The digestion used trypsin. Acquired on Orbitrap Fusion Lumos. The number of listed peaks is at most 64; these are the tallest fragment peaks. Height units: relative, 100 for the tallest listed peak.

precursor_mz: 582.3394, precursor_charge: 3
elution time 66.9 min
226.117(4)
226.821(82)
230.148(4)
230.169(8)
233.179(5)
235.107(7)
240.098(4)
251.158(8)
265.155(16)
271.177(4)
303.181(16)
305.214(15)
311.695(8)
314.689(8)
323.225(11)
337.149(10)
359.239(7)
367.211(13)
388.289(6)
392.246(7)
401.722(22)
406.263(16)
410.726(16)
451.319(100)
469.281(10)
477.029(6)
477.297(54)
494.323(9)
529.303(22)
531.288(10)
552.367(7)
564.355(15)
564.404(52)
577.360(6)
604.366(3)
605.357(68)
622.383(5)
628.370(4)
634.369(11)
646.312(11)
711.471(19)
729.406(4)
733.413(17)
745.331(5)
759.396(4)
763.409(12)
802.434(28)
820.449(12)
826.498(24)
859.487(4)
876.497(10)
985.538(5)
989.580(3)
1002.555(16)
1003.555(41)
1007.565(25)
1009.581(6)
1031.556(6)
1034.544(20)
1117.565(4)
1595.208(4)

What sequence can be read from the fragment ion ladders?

At charge 3+, a precursor m/z of 582.3394 gives a neutral mass of 1743.996 Da.

y series, reading in from the C-terminus, initial value water plus a proton (19.018):
y1 451.319: +432.301 = K(+304.21)
y2 564.404: +113.085 = L/I
y3 711.471: +147.067 = F
y4 826.498: +115.027 = D
From: last y ion; to: whole peptide (MH+); difference: 918.51 = unidentified residues

We read the b series from the N-terminus, starting from a proton (1.007):
b1 406.263: +405.256 = T with the terminal +304.21
b2 477.297: +71.034 = A
b3 605.357: +128.060 = Q
b4 733.413: +128.056 = Q
b5 820.449: +87.036 = S
b7 1034.544: +214.095 = a gap that may be D + V (this step gives no order)
The whole peptide (MH+ - H2O) lies 692.45 above the last b ion, matching unidentified residues

Joining the ladders at b 820.449 and y 826.498: 99.06 = V

The sequence assigned to this spectrum is (tmtpro)-TAQQSVDFLK(tmtpro), and its computed mass is 1744.002 Da. The mass differences alone cannot distinguish L from I.

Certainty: 0.99
Assignments:
451.319 y(1)
605.357 b(3)
477.297 b(2)
564.404 y(2)
802.434 b(5)-H2O
826.498 y(4)
1034.544 b(7)
711.471 y(3)
733.413 b(4)
406.263 b(1)
305.214 tag ion
820.449 b(5)
577.360 a(3)
Likely also present: (tmtpro)-SHVINMLDGDALR, charge 3, m/z 582.32; its peaks: y(3) 359.239, b(2) 529.303, y(5) 531.288, b(3) 628.370, y(6) 646.312, y(7) 759.396, y(10) 1117.565